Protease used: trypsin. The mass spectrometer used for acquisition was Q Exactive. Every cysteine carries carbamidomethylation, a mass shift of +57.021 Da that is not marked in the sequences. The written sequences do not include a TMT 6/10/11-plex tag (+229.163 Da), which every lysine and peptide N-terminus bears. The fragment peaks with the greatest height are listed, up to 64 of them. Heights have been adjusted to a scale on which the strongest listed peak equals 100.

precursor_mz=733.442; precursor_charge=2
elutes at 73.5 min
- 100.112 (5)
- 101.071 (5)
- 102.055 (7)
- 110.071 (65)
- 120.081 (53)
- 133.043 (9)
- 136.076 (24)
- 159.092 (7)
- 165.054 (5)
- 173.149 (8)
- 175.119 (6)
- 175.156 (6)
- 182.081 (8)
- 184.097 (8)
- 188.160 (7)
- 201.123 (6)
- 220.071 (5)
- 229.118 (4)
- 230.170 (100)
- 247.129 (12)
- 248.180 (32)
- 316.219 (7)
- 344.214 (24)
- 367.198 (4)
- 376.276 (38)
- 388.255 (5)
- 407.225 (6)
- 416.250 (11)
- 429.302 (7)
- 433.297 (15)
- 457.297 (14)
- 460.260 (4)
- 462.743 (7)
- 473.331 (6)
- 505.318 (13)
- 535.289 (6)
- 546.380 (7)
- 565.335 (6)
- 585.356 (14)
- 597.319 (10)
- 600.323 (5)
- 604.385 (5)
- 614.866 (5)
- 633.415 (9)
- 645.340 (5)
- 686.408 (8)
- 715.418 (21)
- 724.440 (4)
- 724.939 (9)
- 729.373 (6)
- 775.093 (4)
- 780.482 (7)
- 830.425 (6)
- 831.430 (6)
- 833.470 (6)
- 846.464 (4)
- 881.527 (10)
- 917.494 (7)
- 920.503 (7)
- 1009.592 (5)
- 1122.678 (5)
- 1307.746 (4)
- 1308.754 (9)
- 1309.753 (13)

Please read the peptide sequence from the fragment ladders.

The precursor ion (m/z 733.442, charge 2+) has a neutral mass of 1464.869 Da.

y-ion ladder, read starting at the C-terminus, from H2O plus a proton (19.018):
y1 376.276: +357.258 = K(+229.16)
y2 433.297: +57.021 = G
y3 546.380: +113.083 = L/I
y4 633.415: +87.035 = S
y5 780.482: +147.067 = F
y6 881.527: +101.045 = T
y7 1009.592: +128.065 = Q
y8 1122.678: +113.086 = L/I
How far from the last y ion to MH+? 343.20 = N with the terminal +229.16

b-ion ladder, read starting at the N-terminus, from a single proton (1.007):
b1 344.214: +343.207 = N with the terminal +229.16
b2 457.297: +113.083 = L/I
b3 585.356: +128.059 = Q
b4 686.408: +101.052 = T
b5 833.470: +147.062 = F
b6 920.503: +87.033 = S
Beyond the last b ion, up to the whole peptide (MH+, less water): 527.36 = a gap, left open

It matches NLQTFSLGK, which is 1464.871 Da by calculation. The steps do not tell L from I, so the letters chosen there are not shown by the ladders.

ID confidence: 99%
Assigned peaks:
m/z 101.071: imm. Q
m/z 120.081: imm. F
m/z 230.170: intact tag
m/z 316.219: a1
m/z 344.214: b1
m/z 376.276: y1
m/z 429.302: a2
m/z 433.297: y2
m/z 457.297: b2
m/z 546.380: y3
m/z 585.356: b3
m/z 633.415: y4
m/z 686.408: b4
m/z 724.440: p-H2O^2
m/z 780.482: y5
m/z 833.470: b5
m/z 881.527: y6
m/z 920.503: b6
m/z 1009.592: y7
m/z 1122.678: y8